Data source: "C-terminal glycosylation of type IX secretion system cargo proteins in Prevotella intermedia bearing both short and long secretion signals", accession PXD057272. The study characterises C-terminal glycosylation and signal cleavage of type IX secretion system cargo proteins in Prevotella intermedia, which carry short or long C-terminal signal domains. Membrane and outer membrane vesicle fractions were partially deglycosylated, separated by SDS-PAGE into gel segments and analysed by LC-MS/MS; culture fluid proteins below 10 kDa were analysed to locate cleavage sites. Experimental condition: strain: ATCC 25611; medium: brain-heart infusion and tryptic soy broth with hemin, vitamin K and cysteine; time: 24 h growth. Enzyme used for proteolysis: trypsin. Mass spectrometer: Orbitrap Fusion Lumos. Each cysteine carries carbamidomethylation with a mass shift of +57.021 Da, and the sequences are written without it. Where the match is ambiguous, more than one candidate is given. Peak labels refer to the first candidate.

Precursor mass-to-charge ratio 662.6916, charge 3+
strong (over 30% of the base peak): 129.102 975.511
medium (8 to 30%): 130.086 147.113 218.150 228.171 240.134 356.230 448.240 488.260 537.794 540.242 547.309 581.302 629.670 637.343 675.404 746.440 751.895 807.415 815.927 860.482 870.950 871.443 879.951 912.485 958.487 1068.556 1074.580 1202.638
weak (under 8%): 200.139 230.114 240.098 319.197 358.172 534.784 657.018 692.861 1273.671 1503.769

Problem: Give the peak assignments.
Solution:
* 147.11 = y1
* 218.15 = y2
* 319.20 = y3
* 448.24 = y4
* 547.31 = y5
* 675.40 = y6
* 746.44 = y7
* 860.48 = y8
* 975.51 = y9
* 488.26 = y9(2+)
* 1074.58 = y10
* 537.79 = y10(2+)
* 1202.64 = y11
* 1273.67 = y12
* 637.34 = y12(2+)
* 751.90 = y14(2+)
* 815.93 = y15(2+)
* 879.95 = y16(2+)
* 629.67 = y17(3+)
* 228.17 = b2
* 356.23 = b3
* 912.49 = b8
* 129.10 = y1-18
* 130.09 = y1-17
* 200.14 = y2-18
* 958.49 = y9-17
* 692.86 = y13-17(2+)
* 807.42 = y15-17(2+)
* 870.95 = y16-18(2+)
* 871.44 = y16-17(2+)
* 657.02 = precursor-17(3+)
* 230.11 = int. QT
* 358.17 = int. QQT

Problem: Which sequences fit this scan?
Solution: VKQQTQAQVDNAKVETAK, very high, 99%